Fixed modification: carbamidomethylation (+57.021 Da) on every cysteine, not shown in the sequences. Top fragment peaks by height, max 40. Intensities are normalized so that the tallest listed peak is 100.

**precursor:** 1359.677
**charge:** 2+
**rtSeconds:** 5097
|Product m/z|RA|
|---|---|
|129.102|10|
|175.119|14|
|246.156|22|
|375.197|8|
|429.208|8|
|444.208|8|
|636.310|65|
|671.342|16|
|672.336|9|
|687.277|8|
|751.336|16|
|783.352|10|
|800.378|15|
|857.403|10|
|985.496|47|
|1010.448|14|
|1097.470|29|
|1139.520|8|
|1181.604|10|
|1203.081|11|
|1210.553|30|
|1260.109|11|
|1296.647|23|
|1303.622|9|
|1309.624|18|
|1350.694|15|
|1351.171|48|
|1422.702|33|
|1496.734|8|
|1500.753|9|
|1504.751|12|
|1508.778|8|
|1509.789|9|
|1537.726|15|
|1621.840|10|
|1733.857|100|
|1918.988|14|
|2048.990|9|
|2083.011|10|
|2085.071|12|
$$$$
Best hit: ISNGGLEEGKPVDLVLSCVDNFEAR
Confidence: confident, 99%
PTMs: only the fixed ones
Molecular formula: C116H188N32O41S
Monoisotopic mass: 2717.3330 Da
From protein: Ubiquitin-like modifier-activating enzyme 5 (UBA5, Q9GZZ9)
Measured neutral mass: 2717.339 Da
Assigned peaks:
- y1, 175.119
- y2, 246.156
- y3, 375.197
- y5, 636.310
- y6, 751.336
- y8, 1010.448
- y9, 1097.470
- y10, 1210.553
- y11, 1309.624
- y12, 1422.702
- y13, 1537.726
- y15, 1733.857
- y17, 1918.988
- b5, 429.208
- b7, 671.342
- b8, 800.378
- b9, 857.403
- b10, 985.496
- b12, 1181.604
- b13, 1296.647
- b15, 1508.778
- b20, 2083.011
- b8-NH3, 783.352
- precursor-NH3^2, 1351.171
- internal EEGK, 444.208
- b15 iso1, 1509.789

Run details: Biological source: Homo sapiens. Digestion protease: trypsin. Which fragmentation method? HCD.